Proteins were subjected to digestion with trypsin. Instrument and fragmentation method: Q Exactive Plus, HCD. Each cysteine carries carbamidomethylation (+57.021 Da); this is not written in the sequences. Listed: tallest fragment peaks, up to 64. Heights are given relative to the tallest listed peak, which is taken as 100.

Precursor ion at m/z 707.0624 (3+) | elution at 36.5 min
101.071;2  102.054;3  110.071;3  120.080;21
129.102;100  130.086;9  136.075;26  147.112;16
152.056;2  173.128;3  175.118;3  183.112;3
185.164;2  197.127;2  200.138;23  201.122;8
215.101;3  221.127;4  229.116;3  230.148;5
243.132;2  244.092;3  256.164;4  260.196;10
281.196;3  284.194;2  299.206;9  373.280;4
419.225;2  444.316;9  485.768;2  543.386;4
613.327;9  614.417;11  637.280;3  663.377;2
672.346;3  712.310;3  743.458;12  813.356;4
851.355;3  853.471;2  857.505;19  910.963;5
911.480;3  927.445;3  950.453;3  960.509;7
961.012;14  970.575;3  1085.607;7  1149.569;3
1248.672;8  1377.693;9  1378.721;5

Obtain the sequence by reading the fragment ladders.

Neutral mass 2118.165 Da (precursor m/z 707.0624, 3+).

y-ion series, C-terminus onward, starting at 19.018 (water plus a proton):
y1 147.112: +128.094 = K
y2 260.196: +113.084 = L/I
y3 373.280: +113.084 = L/I
y4 444.316: +71.036 = A
y5 543.386: +99.070 = V
y6 614.417: +71.031 = A
y7 743.458: +129.041 = E
y8 857.505: +114.047 = N
y9 970.575: +113.070 = L/I
y10 1085.607: +115.032 = D
y11 1248.672: +163.065 = Y
Final y -> MH+: 870.50 = a gap that this step does not resolve

b series, reading in from the N-terminus, initial value a proton (1.007):
b2 200.138: +199.131 = a gap (could be A + K, in either order)
b3 299.206: +99.068 = V
b? 1149.569: +850.363 = a gap that this step does not resolve

b 299.206 plus y 1248.672 differs from the neutral mass plus two protons by 572.30 = a gap that this step does not resolve

Putting the steps together: [gap 199.131]V[gap 572.30]YDLNEAVALLK. This is not a full sequence. Any L could be I.

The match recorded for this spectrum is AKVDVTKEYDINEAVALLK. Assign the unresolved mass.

Gap 199.131 -> AK (199.132)
Gap 572.30 -> DVTKE (572.281)
Its calculated mass is 2118.157 Da, and the precursor gives 2118.165.

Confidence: high
Annotated peaks: [(147.112, "y1"), (260.196, "y2"), (373.280, "y3"), (444.316, "y4"), (543.386, "y5"), (614.417, "y6"), (743.458, "y7"), (857.505, "y8"), (970.575, "y9"), (1085.607, "y10"), (1248.672, "y11"), (1377.693, "y12"), (853.471, "y15²⁺"), (910.963, "y16²⁺"), (960.509, "y17²⁺"), (200.138, "b2"), (299.206, "b3"), (1149.569, "b10"), (129.102, "y1-H2O"), (130.086, "y1-NH3"), (183.112, "b2-NH3"), (281.196, "b3-H2O"), (173.128, "int VT-CO"), (201.122, "int VT"), (215.101, "int VD"), (229.116, "int DI"), (230.148, "int TK"), (244.092, "int NE"), (284.194, "int VAL"), (102.054, "immonium E"), (136.075, "immonium Y"), (961.012, "y17²⁺ iso1")]